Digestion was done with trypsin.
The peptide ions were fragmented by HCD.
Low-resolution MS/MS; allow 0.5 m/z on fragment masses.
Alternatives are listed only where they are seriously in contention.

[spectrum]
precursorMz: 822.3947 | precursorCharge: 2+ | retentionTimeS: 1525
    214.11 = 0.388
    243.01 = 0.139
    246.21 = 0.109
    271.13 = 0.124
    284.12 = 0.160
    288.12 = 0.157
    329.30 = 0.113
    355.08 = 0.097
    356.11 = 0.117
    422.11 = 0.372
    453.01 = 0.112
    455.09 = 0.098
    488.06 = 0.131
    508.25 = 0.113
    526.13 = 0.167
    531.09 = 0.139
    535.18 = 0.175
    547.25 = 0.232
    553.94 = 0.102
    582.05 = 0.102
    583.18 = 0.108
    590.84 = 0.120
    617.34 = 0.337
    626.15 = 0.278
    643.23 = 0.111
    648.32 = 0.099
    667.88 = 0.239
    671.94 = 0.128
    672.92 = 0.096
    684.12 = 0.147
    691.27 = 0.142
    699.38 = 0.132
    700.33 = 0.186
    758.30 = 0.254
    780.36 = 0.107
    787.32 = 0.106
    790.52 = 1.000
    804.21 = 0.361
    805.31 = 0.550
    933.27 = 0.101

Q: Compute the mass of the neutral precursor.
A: 1642.775 Da. Working: subtract the proton mass 1.00728 from the m/z, then multiply by 2.

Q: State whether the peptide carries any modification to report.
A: Reportable modification: yes; carbamidomethylation on C9 and oxidation on M12.

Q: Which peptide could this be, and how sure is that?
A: GRPGWHIEC(cam)SAM(ox)VK
ID confidence: firm, 99%

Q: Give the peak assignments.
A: 214.11 -> b2, 246.21 -> y2, 526.13 -> a5, 691.27 -> b6, 787.32 -> b7-NH3, 804.21 -> b7, 933.27 -> b8

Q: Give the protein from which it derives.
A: Cysteine--tRNA ligase (cysS, Q06752), residues 201 to 214.